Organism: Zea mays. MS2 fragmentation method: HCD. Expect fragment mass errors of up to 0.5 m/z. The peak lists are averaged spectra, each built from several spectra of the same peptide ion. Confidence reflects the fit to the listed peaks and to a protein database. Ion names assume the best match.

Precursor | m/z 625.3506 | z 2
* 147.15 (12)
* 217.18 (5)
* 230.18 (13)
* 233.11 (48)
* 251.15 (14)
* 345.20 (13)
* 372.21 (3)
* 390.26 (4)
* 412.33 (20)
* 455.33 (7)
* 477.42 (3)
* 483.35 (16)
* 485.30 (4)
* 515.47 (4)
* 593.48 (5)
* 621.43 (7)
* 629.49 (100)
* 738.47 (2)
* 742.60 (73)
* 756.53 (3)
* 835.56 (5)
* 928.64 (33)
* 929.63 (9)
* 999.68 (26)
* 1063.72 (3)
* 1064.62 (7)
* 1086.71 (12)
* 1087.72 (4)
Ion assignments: 147.15: y1, 233.11: b2-H2O, 251.15: b2, 515.47: y5, 593.48: a5, 621.43: b5, 629.49: y7, 742.60: y8, 928.64: y9, 929.63: y9 M+1, 999.68: y10, 1086.71: y11, 1087.72: y11 M+1
Peptide call: YSAWLGGAILAK - confident, 99%
PTMs: none
Share of listed intensity explained: 76%
Residues the ladder does not order: A8-A11